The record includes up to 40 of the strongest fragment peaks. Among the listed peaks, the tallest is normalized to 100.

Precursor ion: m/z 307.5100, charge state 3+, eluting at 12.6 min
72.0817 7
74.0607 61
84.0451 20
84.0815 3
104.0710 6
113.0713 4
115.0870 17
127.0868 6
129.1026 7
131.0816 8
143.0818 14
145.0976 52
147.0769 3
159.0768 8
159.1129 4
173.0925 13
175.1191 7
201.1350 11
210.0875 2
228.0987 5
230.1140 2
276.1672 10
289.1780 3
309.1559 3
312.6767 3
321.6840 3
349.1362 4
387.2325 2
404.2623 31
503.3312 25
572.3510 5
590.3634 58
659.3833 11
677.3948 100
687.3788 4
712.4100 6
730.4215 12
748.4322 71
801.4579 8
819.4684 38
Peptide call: TAASSVKTR
How sure: confident
Alternatives: none
Mass error: -0.6 ppm
Share of listed intensity explained: 85%
Cleavages seen: 8 of 8
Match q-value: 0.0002
Species: Homo sapiens
Neutral mass: 919.508 Da
Order not fixed by the main ion series: none
Annotation:
imm(V): 72.08
a1: 74.06
imm(K-17): 84.08
internal AA-28: 115.09
internal AS-28: 131.08
internal AA: 143.08
a2: 145.10
internal AS: 159.08
b2: 173.09
y1: 175.12
internal AAS: 230.11
y2: 276.17
y3-17: 387.23
y3: 404.26
y4: 503.33
y5-18: 572.35
y5: 590.36
y6-18: 659.38
y6: 677.39
y7-18: 730.42
y7: 748.43
y8-18: 801.46
y8: 819.47

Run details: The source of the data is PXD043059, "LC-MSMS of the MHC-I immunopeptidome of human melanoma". Source species: Homo sapiens. Recorded for this sample: extract: MHC class I immunoprecipitated peptides. No protease digestion was performed before the peptides were measured. For these measurements the instrument was orbitrap.